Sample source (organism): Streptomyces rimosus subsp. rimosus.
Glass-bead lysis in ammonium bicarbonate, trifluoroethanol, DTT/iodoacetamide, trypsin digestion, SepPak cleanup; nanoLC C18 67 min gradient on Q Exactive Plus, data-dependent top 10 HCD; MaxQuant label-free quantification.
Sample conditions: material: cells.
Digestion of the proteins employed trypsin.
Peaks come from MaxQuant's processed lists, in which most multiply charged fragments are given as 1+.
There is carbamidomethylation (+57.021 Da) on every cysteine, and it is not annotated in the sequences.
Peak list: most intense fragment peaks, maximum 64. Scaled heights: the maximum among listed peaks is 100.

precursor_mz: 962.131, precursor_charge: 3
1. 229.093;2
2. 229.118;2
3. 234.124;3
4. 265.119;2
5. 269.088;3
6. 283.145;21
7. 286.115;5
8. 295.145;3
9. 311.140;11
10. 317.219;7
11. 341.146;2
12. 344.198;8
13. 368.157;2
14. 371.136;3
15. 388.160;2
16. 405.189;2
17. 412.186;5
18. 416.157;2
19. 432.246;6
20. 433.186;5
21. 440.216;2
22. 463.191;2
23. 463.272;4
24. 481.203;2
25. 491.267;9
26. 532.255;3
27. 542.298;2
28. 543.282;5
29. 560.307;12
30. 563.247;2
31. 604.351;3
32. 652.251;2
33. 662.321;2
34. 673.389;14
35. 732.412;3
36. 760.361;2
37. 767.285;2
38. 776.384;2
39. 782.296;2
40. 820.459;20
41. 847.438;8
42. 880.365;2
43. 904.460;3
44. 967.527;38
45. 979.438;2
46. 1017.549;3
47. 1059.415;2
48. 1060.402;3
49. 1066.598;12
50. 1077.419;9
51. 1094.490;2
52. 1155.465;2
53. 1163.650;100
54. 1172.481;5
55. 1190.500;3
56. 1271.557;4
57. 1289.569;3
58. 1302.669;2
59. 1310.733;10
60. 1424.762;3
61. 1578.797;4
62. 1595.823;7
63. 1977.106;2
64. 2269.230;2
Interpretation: FYTSEGNYDLVGNNFPVFFIQDGIK - 99%
Modified residues: none | Theoretical neutral mass: 2883.3756 Da | Matched intensity: 79% | Cleavages seen: 14 of 24 | Protein: Catalase (katE, A0ABY3ZCM1) | Protein positions: 131-155 | Protein's organism: Streptomyces rimosus
What each peak is:
317.219 y(3)
432.246 y(4)
560.307 y(5)
673.389 y(6)
820.459 y(7)
967.527 y(8)
1066.598 y(9)
1163.650 y(10)
1424.762 y(12)
1595.823 y(14)
311.140 b(2)
412.186 b(3)
1077.419 b(9)
1190.500 b(10)
1289.569 b(11)
542.298 y(5)-H2O
543.282 y(5)-NH3
1578.797 y(14)-NH3
782.296 b(7)-NH3
1059.415 b(9)-H2O
1060.402 b(9)-NH3
1271.557 b(11)-H2O
283.145 a(2)
229.093 internal NN
229.118 internal DL
265.119 internal YT
286.115 internal GNN
295.145 internal FF
344.198 internal FPV
433.186 internal GNNF
491.267 internal FPVF
604.351 internal PVFFI
732.412 internal PVFFIQ